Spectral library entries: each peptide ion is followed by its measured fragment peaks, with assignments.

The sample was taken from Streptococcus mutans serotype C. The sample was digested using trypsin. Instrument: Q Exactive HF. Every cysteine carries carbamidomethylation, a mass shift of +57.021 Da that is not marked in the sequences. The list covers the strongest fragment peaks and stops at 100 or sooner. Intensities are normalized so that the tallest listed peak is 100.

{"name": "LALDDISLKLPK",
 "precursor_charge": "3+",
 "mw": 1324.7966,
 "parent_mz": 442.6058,
 "mzs": [157.133, 129.102, 244.165, 185.128, 685.466, 1028.598, 329.156, 785.437, 344.144, 136.076, 120.081, 147.112, 201.123, 357.249, 231.061, 798.546, 130.086, 226.155, 686.460, 242.186, 229.118, 485.348, 598.428, 413.166, 514.804, 913.567, 429.236, 316.149, 767.428, 672.356, 303.645, 555.383, 298.140, 544.263, 526.255, 399.774, 175.119, 457.290, 571.343, 415.180, 342.203, 185.055, 278.115, 424.292, 329.219, 239.095, 670.409, 503.292, 173.129, 183.113, 185.165, 411.225, 197.129, 528.259, 390.210, 141.103, 203.066, 457.226, 614.327, 631.350],
 "intensities": [100, 50, 42, 37, 32, 30, 28, 26, 26, 15, 15, 14, 14, 14, 12, 11, 11, 10, 9, 9, 9, 9, 8, 8, 8, 8, 8, 8, 7, 7, 6, 4, 4, 4, 4, 4, 4, 4, 4, 4, 3, 3, 3, 3, 3, 3, 3, 3, 3, 3, 3, 3, 2, 2, 2, 2, 2, 2, 2, 2],
 "label": ["a2", "y1-H2O", "y2", "b2", "y6", "y9", "", "", "LDD internal", "", "", "y1", "IS internal", "y3", "DD internal", "y7", "y1-NH3", "y2-H2O", "", "LK internal", "LD internal", "y4", "y5", "", "y9²⁺", "y8", "DISL internal", "DIS internal", "", "", "", "", "DIS-H2O internal", "", "", "y7²⁺", "", "y8²⁺", "y10²⁺", "ALDD internal", "", "", "", "", "SLK internal", "", "", "", "IS-CO internal", "IS-H2O internal", "", "", "", "b5", "", "", "DD-CO internal", "LDDI internal", "", ""]}
ID confidence: 99%

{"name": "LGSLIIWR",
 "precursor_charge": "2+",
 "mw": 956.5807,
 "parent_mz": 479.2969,
 "mzs": [86.097, 587.364, 474.283, 120.081, 171.112, 136.075, 844.503, 217.127, 72.081, 84.045, 175.119, 70.066, 84.081, 129.102, 143.118, 258.145, 787.481, 74.061, 361.199, 110.072, 240.134, 173.128, 700.447, 159.091, 344.171, 147.113, 187.143, 303.696, 101.072, 201.124, 341.146, 69.071, 129.066, 325.223, 434.236, 159.076, 173.092, 212.139, 426.231, 212.172],
 "intensities": [100, 18, 15, 12, 12, 11, 10, 10, 9, 9, 9, 8, 8, 8, 8, 7, 7, 7, 6, 6, 6, 5, 5, 3, 3, 3, 3, 2, 2, 2, 2, 2, 2, 2, 2, 2, 2, 2, 2, 2],
 "label": ["imm(L/I)", "y4", "y3", "", "b2", "", "y7", "", "", "", "y1", "", "", "", "a2", "b3", "y6", "", "y2", "", "b3-H2O", "SL-CO internal", "y5", "imm(W)", "y2-NH3", "", "", "", "", "SL internal", "", "", "", "", "", "", "", "", "", ""]}
ID confidence: 99%

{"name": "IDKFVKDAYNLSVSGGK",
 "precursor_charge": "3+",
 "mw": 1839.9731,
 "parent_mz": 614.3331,
 "mzs": [129.102, 534.288, 348.187, 136.076, 647.372, 761.417, 261.156, 810.559, 217.097, 1110.547, 447.257, 226.118, 244.128, 204.134, 201.123, 619.822, 229.118, 147.113, 490.264, 762.409, 183.113, 1026.627, 995.495, 924.479, 130.087, 219.149, 186.124, 235.108, 504.281, 807.445, 1238.627, 603.344, 318.176, 806.941, 1079.563, 804.430, 967.481, 228.171, 743.389, 1194.603, 864.937, 864.452, 303.696, 247.143, 391.196, 357.215, 373.186, 348.233, 200.140, 159.112, 207.112, 561.305, 202.083, 209.092, 575.242, 278.113, 1337.689, 540.276, 375.239, 742.897, 297.152, 501.349, 925.464, 159.076, 402.283, 274.106, 157.133, 478.232, 263.102, 405.780, 197.128, 343.159, 175.119, 145.061, 173.128],
 "intensities": [100, 78, 52, 49, 33, 27, 24, 23, 21, 20, 19, 18, 17, 14, 14, 13, 13, 13, 13, 12, 12, 11, 11, 11, 11, 10, 10, 9, 9, 7, 5, 5, 5, 5, 5, 5, 4, 4, 4, 4, 4, 4, 4, 4, 4, 4, 4, 4, 3, 3, 3, 3, 3, 3, 3, 3, 3, 3, 3, 3, 3, 3, 3, 3, 3, 3, 3, 3, 3, 3, 3, 3, 3, 3, 3],
 "label": ["y1-H2O", "y6", "y4", "imm(Y)", "y7", "y8", "y3", "", "", "y11", "y5", "", "y3-NH3", "y2", "a2", "y12²⁺", "b2", "y1", "DKFV internal", "", "", "", "", "y9", "y1-NH3", "FV-CO internal", "y2-H2O", "AY internal", "b4", "y15²⁺ 13C", "y12", "b5", "", "y15²⁺", "", "", "", "VK internal", "", "", "", "y16²⁺", "", "FV internal", "DKF internal", "b3", "", "", "", "", "AY-CO internal", "", "SGG internal", "", "", "YN internal", "", "", "KFV internal", "y14²⁺", "", "", "", "", "", "", "", "KDAY internal", "", "", "", "", "", "SG internal", ""]}
ID confidence: 99%